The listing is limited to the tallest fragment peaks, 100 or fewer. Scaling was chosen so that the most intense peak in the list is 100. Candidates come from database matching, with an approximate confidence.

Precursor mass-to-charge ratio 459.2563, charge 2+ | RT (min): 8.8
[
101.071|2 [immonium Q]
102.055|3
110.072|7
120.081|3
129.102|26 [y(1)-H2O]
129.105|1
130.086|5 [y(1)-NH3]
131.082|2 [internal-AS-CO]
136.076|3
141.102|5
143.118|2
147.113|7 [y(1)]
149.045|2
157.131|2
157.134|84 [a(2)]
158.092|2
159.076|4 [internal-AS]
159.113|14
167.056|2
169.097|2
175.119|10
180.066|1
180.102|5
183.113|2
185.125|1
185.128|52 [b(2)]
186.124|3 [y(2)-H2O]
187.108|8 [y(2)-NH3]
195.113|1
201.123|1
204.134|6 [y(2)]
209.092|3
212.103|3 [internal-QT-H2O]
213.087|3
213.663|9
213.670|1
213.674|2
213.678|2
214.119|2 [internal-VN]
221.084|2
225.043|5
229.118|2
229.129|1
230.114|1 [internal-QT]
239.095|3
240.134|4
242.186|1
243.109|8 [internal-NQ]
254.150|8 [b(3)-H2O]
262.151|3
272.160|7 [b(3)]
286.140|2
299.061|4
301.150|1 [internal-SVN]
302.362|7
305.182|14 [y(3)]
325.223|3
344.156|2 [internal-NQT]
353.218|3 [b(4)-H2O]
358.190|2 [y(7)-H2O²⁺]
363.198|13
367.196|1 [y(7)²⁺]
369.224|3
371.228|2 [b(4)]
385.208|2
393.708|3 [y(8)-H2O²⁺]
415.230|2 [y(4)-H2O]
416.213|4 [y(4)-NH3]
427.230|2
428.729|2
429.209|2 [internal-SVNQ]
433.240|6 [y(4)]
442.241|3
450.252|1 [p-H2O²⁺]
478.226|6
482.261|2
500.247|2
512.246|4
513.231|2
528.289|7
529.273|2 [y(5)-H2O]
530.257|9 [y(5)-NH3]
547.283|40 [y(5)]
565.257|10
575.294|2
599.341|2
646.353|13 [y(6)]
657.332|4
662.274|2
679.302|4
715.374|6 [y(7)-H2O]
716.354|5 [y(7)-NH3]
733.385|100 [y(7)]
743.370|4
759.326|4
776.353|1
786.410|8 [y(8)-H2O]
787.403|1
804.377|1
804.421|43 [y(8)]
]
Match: LASVNQTGK
Match probability: 99%
Calculated mass: 916.4978 Da
Cleavages seen: 8 of 8
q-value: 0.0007
Source protein: Lpg0081 family Dot/Icm T4SS effector (JBJ86_11830, A0AAN5T1D1)
Position in protein: 257-265
Taxon: Legionella pneumophila
Observed mass: 916.498 Da
Termini: one end was not made by the enzyme
Residues whose order the peaks leave open: none

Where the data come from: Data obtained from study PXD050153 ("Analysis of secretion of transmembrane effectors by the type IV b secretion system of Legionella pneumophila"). Sample source (organism): Legionella pneumophila. Proteolytic enzyme: trypsin. Fragmentation by HCD; spectra measured on Q Exactive.